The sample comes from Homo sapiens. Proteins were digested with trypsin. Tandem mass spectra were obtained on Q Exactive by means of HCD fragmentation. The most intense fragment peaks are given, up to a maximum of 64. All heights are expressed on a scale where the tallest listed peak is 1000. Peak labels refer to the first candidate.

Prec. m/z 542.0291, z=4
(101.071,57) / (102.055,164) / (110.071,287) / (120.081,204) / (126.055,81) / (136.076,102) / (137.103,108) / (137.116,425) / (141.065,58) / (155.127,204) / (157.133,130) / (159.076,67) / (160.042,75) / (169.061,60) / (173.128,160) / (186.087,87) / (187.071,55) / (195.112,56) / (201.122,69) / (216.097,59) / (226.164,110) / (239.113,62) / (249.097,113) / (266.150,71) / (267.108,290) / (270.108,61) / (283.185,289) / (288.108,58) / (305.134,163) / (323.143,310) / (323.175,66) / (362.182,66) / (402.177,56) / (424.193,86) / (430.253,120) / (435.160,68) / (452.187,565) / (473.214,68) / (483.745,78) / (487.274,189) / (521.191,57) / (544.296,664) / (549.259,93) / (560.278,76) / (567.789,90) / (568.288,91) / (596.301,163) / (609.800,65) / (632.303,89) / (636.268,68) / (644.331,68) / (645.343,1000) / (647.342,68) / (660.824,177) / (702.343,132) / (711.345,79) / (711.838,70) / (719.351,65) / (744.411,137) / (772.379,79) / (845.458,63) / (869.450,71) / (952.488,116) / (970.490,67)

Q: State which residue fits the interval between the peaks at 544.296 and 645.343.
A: Gap: 101.047 | Match: threonine (T) | Residue mass: 101.048

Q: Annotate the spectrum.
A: 101.071: imm(Q) | 102.055: imm(E) | 110.071: imm(H) | 120.081: imm(F) | 137.116: y1-H2O+ | 141.065: internal TG-H2O | 155.127: y1+ | 159.076: internal TG | 169.061: b2-NH3+ | 173.128: internal TV-CO | 186.087: b2+ | 187.071: internal GE | 195.112: internal PP | 201.122: internal TV | 216.097: internal TGG | 226.164: y2+ | 239.113: internal HE-CO | 249.097: internal HE-H2O | 266.150: internal PPA | 267.108: internal HE | 283.185: y3+ | 305.134: b3-H2O+ | 323.143: b3+ | 323.175: y7++ | 424.193: a4+ | 430.253: y4+ | 435.160: b4-NH3+ | 452.187: b4+ | 483.745: b9++ | 487.274: y5+ | 544.296: y6+ | 560.278: b17+++ | 567.789: b11++ | 568.288: b11++ 13C | 596.301: b12++ | 636.268: b6+ | 645.343: y7+ | 660.824: b13++ | 702.343: b14-H2O++ | 711.345: b14++ | 744.411: y8+ | 772.379: b7+ | 845.458: y9+

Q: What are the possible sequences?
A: GQHEPSK[Label:13C(6)15N(2)]PPPAGETVTGGFGAK[Label:13C(6)15N(2)]
Est. probability: 99%
Alternative assignments: none found

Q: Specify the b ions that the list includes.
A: b2, b3, b4, b6, b7, b9, b11, b12, b13, b14 and b17.

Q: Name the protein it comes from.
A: Coiled-coil domain-containing protein 86 (CCDC86, Q9H6F5), residues 191 to 212.

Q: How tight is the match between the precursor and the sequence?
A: The calculated m/z equals 542.0294; accordingly, the error equals -0.5 ppm.